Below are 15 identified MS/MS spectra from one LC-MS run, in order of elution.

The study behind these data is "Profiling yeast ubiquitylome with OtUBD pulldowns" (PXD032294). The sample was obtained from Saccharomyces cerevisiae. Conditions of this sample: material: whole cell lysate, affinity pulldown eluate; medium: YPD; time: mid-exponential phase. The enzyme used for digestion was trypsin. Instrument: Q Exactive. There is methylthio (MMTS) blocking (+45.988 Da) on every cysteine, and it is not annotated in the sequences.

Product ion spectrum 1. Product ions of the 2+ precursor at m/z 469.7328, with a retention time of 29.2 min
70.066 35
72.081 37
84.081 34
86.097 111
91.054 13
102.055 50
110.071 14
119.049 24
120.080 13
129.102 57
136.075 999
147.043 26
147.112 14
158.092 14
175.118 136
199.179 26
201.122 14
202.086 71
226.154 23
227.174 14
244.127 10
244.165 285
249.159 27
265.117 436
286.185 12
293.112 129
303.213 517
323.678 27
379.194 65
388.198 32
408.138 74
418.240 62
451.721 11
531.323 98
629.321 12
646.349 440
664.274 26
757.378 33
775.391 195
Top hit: YEDLDKR
Posterior probability: 99%
Modifications: none
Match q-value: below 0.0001
Interpreted peaks: Imm-Y 136.075 | y2 303.213 | y5 646.349 | a2 265.117 | y6 775.391 | y1 175.118 | b2 293.112 | Imm-L/I 86.097 | y4 531.323 | b3 408.138 | y6-18^2 379.194 | y3 418.240 | Imm-E 102.055 | Imm-K-17 84.081 | y6-18 757.378 | y6^2 388.198 | y5^2 323.678 | y1-17 158.092 | y2-17 286.185 | y5-17 629.321 | int. DK 244.127

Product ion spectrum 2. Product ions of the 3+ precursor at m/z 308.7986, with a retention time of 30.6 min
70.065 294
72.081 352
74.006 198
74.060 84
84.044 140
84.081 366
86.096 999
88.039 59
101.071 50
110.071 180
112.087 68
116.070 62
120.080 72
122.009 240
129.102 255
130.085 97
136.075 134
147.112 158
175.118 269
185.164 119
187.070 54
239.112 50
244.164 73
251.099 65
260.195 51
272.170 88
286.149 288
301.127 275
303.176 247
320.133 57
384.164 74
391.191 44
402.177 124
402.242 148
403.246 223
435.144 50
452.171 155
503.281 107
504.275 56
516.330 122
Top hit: YHTACQR
Posterior probability: 98%
Modifications: only the fixed ones
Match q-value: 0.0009
Interpreted peaks: y2-17 286.149 | b2 301.127 | y1 175.118 | y2 303.176 | Imm-H 110.071 | y3 452.171 | Imm-Q-17 84.044 | Imm-Y 136.075 | b3 402.177 | Imm-T 74.060 | b3-18 384.164 | Imm-R-17 112.087 | y3-17 435.144 | Imm-Q 101.071

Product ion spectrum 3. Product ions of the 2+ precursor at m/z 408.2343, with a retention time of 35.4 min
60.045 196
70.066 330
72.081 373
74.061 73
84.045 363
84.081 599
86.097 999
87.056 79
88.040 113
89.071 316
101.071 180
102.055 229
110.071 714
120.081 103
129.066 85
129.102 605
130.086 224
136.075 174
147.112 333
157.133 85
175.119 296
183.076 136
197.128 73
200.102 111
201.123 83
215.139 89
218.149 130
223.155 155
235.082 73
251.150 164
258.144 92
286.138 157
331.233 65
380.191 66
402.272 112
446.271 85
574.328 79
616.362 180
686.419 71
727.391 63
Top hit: AQDVALAK
Posterior probability: 99%
Modifications: none
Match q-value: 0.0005
Interpreted peaks: Imm-L/I 86.097 | y1-18 129.102 | Imm-K-17 84.081 | Imm-V 72.081 | Imm-Q-17 84.045 | y1 147.112 | y1-17 130.086 | Imm-Q 101.071 | y6 616.362 | int. DVA 286.138 | b2-17 183.076 | y2 218.149 | Imm-D 88.040 | y4 402.272 | b2 200.102 | y2-17 201.123 | y3 331.233 | y7-17 727.391

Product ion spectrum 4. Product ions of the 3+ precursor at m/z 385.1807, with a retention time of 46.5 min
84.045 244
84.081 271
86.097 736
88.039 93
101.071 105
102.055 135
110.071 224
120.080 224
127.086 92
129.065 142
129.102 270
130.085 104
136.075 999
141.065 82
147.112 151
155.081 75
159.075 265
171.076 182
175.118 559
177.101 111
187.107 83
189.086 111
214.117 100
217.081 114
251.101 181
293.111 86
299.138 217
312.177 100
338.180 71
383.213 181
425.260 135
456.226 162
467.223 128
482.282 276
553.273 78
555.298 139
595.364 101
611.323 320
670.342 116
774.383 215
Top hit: TDYYEVAHR
Posterior probability: 99%
Modifications: none
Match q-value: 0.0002
Interpreted peaks: Imm-Y 136.075 | y1 175.118 | y5 611.323 | y4 482.282 | Imm-E-18 84.045 | Imm-H 110.071 | y6 774.383 | y3 383.213 | Imm-E 102.055 | b2 217.081 | a2 189.086 | y2 312.177 | Imm-D 88.039

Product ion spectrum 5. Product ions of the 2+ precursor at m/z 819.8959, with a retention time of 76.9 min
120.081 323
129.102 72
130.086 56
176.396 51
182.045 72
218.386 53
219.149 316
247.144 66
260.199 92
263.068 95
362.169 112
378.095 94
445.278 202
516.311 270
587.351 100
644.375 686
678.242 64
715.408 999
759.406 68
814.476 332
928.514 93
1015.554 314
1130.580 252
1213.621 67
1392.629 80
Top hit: VFDM[+15.9949]DSNVAGAAGQIK
Posterior probability: 99%
Modifications: oxidation on M4
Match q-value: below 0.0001
Interpreted peaks: y8 715.408 | y7 644.375 | y9 814.476 | Imm-F 120.081 | a2 219.149 | y11 1015.554 | y5 516.311 | y12 1130.580 | y4 445.278 | b3 362.169 | y6 587.351 | int. DM[+15.9949] 263.068 | int. DM[+15.9949]D 378.095 | y10 928.514 | y2 260.199 | y14 1392.629 | y1-18 129.102 | y13-64 1213.621 | b2 247.144 | y1-17 130.086

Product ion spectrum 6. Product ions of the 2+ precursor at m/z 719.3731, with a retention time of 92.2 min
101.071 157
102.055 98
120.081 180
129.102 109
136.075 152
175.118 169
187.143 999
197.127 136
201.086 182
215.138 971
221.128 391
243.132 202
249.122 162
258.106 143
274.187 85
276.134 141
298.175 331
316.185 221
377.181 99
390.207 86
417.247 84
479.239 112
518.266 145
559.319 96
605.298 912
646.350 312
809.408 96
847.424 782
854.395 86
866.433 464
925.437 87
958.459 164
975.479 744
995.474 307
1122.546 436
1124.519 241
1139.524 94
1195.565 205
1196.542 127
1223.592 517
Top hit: TLTFQEISQNTR
Posterior probability: 99%
Modifications: none
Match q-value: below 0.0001
Interpreted peaks: a2 187.143 | b2 215.138 | y5 605.298 | y7 847.424 | y8 975.479 | y10 1223.592 | y9 1122.546 | int. TF-28 221.128 | b3-18 298.175 | b3 316.185 | int. EI 243.132 | Imm-F 120.081 | y1 175.118 | y8-17 958.459 | int. TF 249.122 | Imm-Q 101.071 | y4 518.266 | int. QE 258.106 | int. FQ 276.134 | b2-18 197.127 | y8-18^2 479.239 | int. TFQ 377.181 | Imm-E 102.055 | y3 390.207

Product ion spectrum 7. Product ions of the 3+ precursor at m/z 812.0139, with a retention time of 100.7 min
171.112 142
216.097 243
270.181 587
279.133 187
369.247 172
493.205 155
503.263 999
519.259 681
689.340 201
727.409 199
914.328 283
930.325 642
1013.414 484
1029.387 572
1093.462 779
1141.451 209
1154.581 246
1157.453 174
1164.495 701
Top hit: AEDGHDSM[+15.9949]AVQIADSSDWPQMK
Posterior probability: 90%
Modifications: oxidation on M8
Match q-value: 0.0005
Interpreted peaks: y4 503.263 | y9 1093.462 | y10 1164.495 | b9 930.325 | b10 1029.387 | y5 689.340 | b11 1157.453 | int. AV 171.112

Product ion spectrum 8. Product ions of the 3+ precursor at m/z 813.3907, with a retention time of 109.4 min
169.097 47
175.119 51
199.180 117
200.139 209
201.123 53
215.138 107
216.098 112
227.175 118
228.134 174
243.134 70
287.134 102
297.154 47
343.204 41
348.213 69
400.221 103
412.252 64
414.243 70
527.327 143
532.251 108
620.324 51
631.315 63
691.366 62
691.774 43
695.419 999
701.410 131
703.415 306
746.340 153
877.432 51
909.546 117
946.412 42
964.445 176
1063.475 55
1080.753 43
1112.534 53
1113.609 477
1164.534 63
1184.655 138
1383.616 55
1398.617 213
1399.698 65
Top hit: LEGHENTGEGNEDFTLPAIAPAR
Posterior probability: 90%
Modifications: none
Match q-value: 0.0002
Interpreted peaks: y7 695.419 | y5 527.327 | y9 909.546 | a2 215.138 | b2 243.134 | y4 414.243 | y7^2 348.213 | y1 175.119 | b13^2 691.774 | y3 343.204

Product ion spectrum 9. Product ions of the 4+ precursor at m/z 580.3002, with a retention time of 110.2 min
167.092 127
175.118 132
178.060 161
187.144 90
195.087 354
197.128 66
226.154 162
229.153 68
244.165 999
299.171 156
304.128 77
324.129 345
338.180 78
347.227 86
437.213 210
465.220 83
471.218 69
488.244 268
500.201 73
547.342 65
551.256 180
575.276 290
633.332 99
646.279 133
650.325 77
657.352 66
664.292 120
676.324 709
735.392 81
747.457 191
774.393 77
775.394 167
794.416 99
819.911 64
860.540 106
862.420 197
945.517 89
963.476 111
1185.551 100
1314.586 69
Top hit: GHELPVKEGYESVVHALNDPK
Posterior probability: 90%
Modifications: none
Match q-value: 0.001
Interpreted peaks: y2 244.165 | b2 195.087 | b3 324.129 | b4 437.213 | y2-18 226.154 | int. ALN 299.171 | a2 167.092 | b6 633.332 | y7 794.416 | y6 657.352

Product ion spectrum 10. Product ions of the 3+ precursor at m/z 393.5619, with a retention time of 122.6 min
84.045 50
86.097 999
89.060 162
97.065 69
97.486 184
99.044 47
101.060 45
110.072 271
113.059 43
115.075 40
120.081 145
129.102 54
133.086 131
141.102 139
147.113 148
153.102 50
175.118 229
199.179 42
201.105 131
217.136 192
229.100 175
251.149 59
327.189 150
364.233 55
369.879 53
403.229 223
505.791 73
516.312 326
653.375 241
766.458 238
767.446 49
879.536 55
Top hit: APMILHILDR
Posterior probability: 99%
Modifications: none
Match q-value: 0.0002
Interpreted peaks: Imm-L/I 86.097 | y4 516.312 | Imm-H 110.072 | y5 653.375 | y6 766.458 | y1 175.118 | y3 403.229 | int. PM 229.100 | y5^2 327.189 | a2 141.102 | int. PM-28 201.105 | y8^2 505.791 | int. LH 251.149 | y7 879.536 | int. ILH 364.233 | y9^3 369.879

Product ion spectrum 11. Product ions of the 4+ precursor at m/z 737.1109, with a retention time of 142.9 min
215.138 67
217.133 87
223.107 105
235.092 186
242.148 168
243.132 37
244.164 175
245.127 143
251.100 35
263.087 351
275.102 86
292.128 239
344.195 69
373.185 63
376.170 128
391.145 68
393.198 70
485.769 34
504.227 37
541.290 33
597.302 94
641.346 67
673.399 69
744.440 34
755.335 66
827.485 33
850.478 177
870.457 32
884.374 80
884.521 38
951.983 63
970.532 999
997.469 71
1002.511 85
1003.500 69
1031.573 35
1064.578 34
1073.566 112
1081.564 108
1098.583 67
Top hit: YQESYEPFQYLHTDIFGPVHHLPK
Posterior probability: 90%
Modifications: none
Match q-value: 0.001
Interpreted peaks: b2 292.128 | y2 244.164 | y18^2 1073.566 | b2-17 275.102 | y9 1031.573 | y7 827.485

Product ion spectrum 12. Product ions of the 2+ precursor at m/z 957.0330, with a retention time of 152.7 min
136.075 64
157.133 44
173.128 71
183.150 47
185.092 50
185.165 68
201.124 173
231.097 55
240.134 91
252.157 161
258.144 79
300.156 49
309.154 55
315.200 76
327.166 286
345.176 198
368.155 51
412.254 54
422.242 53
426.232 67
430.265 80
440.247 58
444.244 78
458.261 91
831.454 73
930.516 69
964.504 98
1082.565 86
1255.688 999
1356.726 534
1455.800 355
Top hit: LSGSIVTPLDVENSLLQK
Posterior probability: 90%
Modifications: none
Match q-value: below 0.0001
Interpreted peaks: y11 1255.688 | y12 1356.726 | y13 1455.800 | b4-18 327.166 | b4 345.176 | b2 201.124 | b5 458.261 | b3-18 240.134 | a5 430.265 | b3 258.144 | y7 831.454 | a2 173.128 | y8 930.516 | b5-18 440.247

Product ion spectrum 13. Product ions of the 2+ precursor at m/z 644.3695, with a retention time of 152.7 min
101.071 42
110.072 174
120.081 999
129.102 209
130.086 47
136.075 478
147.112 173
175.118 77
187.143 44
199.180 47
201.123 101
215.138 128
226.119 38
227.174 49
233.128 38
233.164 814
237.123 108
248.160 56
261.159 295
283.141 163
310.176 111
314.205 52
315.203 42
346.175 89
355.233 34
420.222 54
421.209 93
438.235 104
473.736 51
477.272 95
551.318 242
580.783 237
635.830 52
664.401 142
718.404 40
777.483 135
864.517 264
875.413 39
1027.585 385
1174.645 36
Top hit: LFYSLLLQYK
Posterior probability: 99%
Modifications: none
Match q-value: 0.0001
Interpreted peaks: Imm-F 120.081 | a2 233.164 | Imm-Y 136.075 | y8 1027.585 | b2 261.159 | y7 864.517 | y4 551.318 | y1-18 129.102 | y1 147.112 | y5 664.401 | y6 777.483 | y2 310.176 | y3 438.235 | int. SL 201.123 | int. YSLL 477.272 | y3-17 421.209 | y3-18 420.222 | int. SLL 314.205 | int. LL 227.174 | int. LL-28 199.180 | y1-17 130.086 | Imm-Q 101.071 | y9 1174.645 | int. LLQ 355.233

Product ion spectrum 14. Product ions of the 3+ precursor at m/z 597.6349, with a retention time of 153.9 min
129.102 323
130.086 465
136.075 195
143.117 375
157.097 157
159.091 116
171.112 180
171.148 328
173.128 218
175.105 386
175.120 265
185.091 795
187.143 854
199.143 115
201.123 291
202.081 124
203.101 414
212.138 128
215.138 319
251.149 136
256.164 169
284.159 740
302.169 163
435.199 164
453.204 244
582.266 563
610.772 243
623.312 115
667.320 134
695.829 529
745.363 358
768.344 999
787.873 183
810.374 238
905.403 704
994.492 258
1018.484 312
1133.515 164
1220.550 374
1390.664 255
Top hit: TTVVGLSDLHWFMER
Posterior probability: 99%
Modifications: none
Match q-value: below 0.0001
Interpreted peaks: y5 768.344 | b2-18 185.091 | b3-18 284.159 | y6 905.403 | y4 582.266 | y11^2 695.829 | b2 203.101 | a2 175.105 | int. GL-28 143.117 | y9 1220.550 | y12^2 745.363 | int. VV-28 171.148 | int. VG-28 129.102 | y7 1018.484 | int. TV 201.123 | y1 175.120 | y11 1390.664 | y6^2 453.204 | y9^2 610.772 | int. TV-28 173.128 | int. GL 171.112 | int. VVG 256.164 | y3 435.199 | y8 1133.515 | b3 302.169 | int. VG 157.097 | int. LH 251.149 | y10^2 667.320 | Imm-W 159.091 | int. VV 199.143

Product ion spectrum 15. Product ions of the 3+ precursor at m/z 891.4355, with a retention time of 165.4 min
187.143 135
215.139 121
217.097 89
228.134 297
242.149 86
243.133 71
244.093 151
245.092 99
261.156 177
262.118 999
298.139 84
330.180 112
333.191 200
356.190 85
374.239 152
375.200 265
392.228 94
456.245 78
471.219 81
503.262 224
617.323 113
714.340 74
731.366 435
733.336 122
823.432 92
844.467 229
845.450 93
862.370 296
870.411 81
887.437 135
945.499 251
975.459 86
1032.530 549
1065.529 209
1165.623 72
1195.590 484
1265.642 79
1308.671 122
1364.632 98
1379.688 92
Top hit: FNIQPTWSFNELYSTINNELNK
Posterior probability: 99%
Modifications: none
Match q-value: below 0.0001
Interpreted peaks: b2 262.118 | y9 1032.530 | y10 1195.590 | y6 731.366 | int. NI 228.134 | b3 375.200 | y8 945.499 | b4 503.262 | y2 261.156 | y3 374.239 | int. NE 244.093 | b7 887.437 | int. TI-28 187.143 | y11 1308.671 | int. TI 215.139 | y5 617.323 | b2-17 245.092 | b11 1364.632 | int. IQ 242.149 | int. NIQ 356.190 | b7-17 870.411 | int. INNE 471.219 | y6-17 714.340 | int. EL 243.133